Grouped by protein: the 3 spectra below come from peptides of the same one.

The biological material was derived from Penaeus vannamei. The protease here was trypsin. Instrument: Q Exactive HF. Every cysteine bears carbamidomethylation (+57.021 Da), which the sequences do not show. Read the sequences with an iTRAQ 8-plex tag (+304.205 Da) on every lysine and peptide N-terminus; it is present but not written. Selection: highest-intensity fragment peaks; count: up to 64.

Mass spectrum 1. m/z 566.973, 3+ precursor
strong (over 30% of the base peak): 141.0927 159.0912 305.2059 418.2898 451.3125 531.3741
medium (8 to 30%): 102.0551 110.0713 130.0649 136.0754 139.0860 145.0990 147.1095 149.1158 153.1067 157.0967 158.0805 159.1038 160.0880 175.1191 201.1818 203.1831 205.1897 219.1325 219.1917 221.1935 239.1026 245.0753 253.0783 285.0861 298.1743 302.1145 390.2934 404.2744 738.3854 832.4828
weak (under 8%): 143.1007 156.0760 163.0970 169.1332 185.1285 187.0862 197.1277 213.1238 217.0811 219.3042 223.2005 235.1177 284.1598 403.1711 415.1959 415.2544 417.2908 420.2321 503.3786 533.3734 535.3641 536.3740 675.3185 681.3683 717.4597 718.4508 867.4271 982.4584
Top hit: ILWDEGDDK, probability 99%
Fragment annotation:
imm(E)	102.0551
imm(W)	159.0912
a1	390.2934
int(LWD)	415.1959
b1	418.2898
y1	451.3125
a2	503.3786
b2	531.3741
y3	681.3683
b3	717.4597
y4	738.3854
b4	832.4828
y5	867.4271
y6	982.4584

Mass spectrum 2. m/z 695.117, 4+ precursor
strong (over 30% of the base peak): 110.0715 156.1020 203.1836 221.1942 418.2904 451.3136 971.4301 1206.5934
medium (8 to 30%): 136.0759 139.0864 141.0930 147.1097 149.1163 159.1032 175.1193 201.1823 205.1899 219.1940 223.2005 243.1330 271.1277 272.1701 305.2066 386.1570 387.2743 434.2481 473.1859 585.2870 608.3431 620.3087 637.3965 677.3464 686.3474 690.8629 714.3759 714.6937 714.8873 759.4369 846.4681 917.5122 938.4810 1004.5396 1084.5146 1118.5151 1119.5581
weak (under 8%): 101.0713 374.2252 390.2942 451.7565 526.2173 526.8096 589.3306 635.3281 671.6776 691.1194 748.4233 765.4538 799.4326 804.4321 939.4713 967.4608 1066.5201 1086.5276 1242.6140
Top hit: EADKYPDLGYDHQWK, probability 99%
Fragment annotation:
imm(Q)	101.0713
imm(H)	110.0715
imm(Y)	136.0759
b1	434.2481
y1	451.3136
y4²⁺	451.7565
b4²⁺	526.8096
b5²⁺	608.3431
b3	620.3087
y2	637.3965
b12³⁺	671.6776
parent-NH3⁴⁺	690.8629
parent-NH3⁴⁺ M+1	691.1194
b7²⁺	714.3759
y3-NH3	748.4233
y3	765.4538
b9²⁺	799.4326
b11²⁺	938.4810

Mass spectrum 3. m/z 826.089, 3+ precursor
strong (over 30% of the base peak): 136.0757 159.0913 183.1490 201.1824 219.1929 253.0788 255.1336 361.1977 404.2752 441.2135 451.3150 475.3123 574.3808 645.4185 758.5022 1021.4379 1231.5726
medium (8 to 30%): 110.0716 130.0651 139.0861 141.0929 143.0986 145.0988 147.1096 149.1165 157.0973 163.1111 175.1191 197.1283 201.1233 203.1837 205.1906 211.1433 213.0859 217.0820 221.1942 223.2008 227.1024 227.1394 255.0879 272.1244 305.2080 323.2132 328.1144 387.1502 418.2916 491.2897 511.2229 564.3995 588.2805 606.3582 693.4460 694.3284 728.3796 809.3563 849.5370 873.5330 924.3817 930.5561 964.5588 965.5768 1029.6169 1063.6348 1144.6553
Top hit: VAVAIDGVDTPLPDDAFDWR, probability 99%
Fragment annotation:
int(GV)	157.0973
imm(W)	159.0913
y1	175.1191
int(PL-CO)	183.1490
int(PL)	211.1433
int(PD)	213.0859
int(DT)	217.0820
int(DGV)	272.1244
int(PDD)	328.1144
y2	361.1977
int(DGVD)	387.1502
b1	404.2752
b2	475.3123
y8²⁺	511.2229
b3	574.3808
b4	645.4185
y5	694.3284
b5	758.5022
y6	809.3563
b6	873.5330
y7	924.3817
b7	930.5561
y8	1021.4379
b8	1029.6169
b9	1144.6553
y10	1231.5726

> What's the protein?
Putative peroxisomal N(1)-acetyl-spermine/spermidine oxidase-like isoform X1 (C7M84_021663, A0A423U8D3).

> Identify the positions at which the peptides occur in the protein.
VAVAIDGVDTPLPDDAFDWR (105-124), EADKYPDLGYDHQWK (211-225), ILWDEGDDK (253-261).

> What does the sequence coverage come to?
9% coverage, from 44 of 493 residues.